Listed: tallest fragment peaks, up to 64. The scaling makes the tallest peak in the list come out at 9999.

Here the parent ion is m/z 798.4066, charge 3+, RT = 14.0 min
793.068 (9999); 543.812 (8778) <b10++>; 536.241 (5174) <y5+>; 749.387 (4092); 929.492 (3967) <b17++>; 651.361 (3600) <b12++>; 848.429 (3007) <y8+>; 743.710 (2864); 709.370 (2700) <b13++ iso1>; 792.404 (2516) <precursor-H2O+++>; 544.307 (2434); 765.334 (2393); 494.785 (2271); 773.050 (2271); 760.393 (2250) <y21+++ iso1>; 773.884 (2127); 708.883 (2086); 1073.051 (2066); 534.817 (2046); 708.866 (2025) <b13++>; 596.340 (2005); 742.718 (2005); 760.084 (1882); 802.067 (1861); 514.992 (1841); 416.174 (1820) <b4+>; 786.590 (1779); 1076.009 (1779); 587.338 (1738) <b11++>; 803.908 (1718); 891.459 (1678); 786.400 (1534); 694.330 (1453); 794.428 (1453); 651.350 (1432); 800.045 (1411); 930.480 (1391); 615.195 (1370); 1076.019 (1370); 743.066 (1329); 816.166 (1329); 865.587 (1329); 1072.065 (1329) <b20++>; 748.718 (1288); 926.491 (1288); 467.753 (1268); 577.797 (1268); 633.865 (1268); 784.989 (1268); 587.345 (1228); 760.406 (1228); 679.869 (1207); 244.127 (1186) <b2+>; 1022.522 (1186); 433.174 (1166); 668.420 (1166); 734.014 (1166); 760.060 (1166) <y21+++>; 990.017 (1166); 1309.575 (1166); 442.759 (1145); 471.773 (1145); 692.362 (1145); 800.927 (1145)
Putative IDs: {"DKGDKKTITVSQDEGVRPSTTM": "90%"}
Mods: none | Calculated monoisotopic mass: 2392.1904 Da | Error: +3.2 ppm | Explained intensity: 32% | Bond coverage: 10 of 21 | Precursor neutral mass: 2392.198 Da | Order not shown by the fragments: G3-D4, K5-V10, G15-R17, P18-T20, T21-M22

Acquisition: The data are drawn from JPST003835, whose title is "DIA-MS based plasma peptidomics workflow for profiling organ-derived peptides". Sample species: Mus musculus. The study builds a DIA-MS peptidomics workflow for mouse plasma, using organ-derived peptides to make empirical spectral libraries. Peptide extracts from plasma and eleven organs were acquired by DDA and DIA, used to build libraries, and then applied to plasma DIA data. Experimental condition: material: kidney; extract: endogenous peptide extract. The analysis was done without digesting the sample with a protease. The measurements were made on timsTOF HT.